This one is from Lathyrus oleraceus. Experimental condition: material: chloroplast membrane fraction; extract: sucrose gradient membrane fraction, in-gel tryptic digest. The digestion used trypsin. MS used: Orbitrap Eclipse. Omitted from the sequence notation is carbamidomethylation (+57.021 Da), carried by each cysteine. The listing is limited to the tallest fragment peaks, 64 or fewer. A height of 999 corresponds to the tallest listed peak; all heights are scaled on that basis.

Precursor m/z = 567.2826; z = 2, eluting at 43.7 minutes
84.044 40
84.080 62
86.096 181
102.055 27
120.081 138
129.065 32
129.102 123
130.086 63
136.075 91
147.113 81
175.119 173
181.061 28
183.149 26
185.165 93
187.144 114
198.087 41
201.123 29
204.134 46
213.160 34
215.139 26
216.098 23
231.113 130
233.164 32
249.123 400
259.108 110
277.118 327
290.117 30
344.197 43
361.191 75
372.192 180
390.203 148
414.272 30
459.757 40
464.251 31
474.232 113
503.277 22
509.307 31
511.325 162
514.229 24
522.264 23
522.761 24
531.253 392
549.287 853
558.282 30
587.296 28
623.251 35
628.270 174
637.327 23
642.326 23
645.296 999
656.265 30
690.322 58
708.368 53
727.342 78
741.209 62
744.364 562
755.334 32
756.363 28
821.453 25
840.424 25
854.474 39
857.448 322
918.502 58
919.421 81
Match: EFLVNGPSDR (confidence 0.99)
Modifications: none; Elemental formula: C49H76N14O17; Monoisotopic mass: 1132.5513 Da; Precursor mass error: -0.6 ppm; Matched intensity: 62%; Backbone bonds with an ion: 6 of 9; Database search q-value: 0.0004; Source protein: 4-hydroxy-tetrahydrodipicolinate reductase (KIW84_042735, A0A9D4XFA7); Position in protein: 117-126; Precursor neutral mass: 1132.551 Da; Stretches of unproven order: E1-F2, P7-D9
Explained peaks:
84.044 40 immonium E-H2O
84.080 62 unknown
86.096 181 immonium L/I
102.055 27 a1
120.081 138 immonium F
129.065 32 unknown
129.102 123 unknown
130.086 63 unknown
136.075 91 unknown
147.113 81 unknown
175.119 173 y1
181.061 28 unknown
183.149 26 unknown
185.165 93 LV-CO internal
187.144 114 unknown
198.087 41 unknown
201.123 29 unknown
204.134 46 unknown
213.160 34 LV internal
215.139 26 unknown
216.098 23 unknown
231.113 130 unknown
233.164 32 unknown
249.123 400 a2
259.108 110 b2-H2O
277.118 327 b2
290.117 30 unknown
344.197 43 unknown
361.191 75 unknown
372.192 180 b3-H2O
390.203 148 b3
414.272 30 unknown
459.757 40 unknown
464.251 31 unknown
474.232 113 y4
503.277 22 unknown
509.307 31 unknown
511.325 162 unknown
514.229 24 y5-NH3
522.264 23 unknown
522.761 24 unknown
531.253 392 y5
549.287 853 unknown
558.282 30 p-H2O 2+
587.296 28 unknown
623.251 35 unknown
628.270 174 y6-NH3
637.327 23 unknown
642.326 23 b6-H2O
645.296 999 y6
656.265 30 unknown
690.322 58 unknown
708.368 53 unknown
727.342 78 y7-NH3
741.209 62 unknown
744.364 562 y7
755.334 32 unknown
756.363 28 unknown
821.453 25 unknown
840.424 25 y8-NH3
854.474 39 unknown
857.448 322 y8
918.502 58 unknown
919.421 81 unknown